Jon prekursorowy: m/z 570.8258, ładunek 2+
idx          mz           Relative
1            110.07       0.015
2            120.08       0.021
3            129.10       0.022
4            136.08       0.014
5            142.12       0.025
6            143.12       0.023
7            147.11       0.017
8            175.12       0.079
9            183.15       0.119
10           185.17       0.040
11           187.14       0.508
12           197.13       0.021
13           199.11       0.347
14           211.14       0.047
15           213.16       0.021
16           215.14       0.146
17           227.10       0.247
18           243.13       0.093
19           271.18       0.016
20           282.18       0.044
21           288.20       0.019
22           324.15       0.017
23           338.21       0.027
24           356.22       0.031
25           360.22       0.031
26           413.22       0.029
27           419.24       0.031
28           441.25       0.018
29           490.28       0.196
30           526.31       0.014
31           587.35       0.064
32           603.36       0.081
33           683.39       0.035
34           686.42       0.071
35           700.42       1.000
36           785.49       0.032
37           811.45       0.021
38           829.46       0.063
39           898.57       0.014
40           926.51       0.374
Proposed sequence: TIPEPIAMIR [almost certain, 99%]
Modifications: none
Chemical formula: C51H89N13O14S
Calculated mass: 1139.6373 Da
Error: -0.2 ppm
Bonds covered: 8 of 9
Labelled peaks:
mz,ion
175.12,y(1)+
183.15,int. IP-CO
187.14,a(2)+
197.13,b(2)-H2O+
199.11,int. PE-CO
211.14,int. IP
215.14,b(2)+
227.10,int. PE
271.18,y(2)-NH3+
282.18,int. PIA
288.20,y(2)+
324.15,int. PEP
419.24,y(3)+
490.28,y(4)+
526.31,int. PIAMI
603.36,y(5)+
683.39,y(6)-NH3+
700.42,y(6)+
811.45,y(7)-H2O+
829.46,y(7)+
926.51,y(8)+

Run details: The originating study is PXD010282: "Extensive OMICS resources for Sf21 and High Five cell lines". The study covers Spodoptera frugiperda and Trichoplusia ni. The digestion used trypsin. Note that fragments of known charge are reported as if singly charged.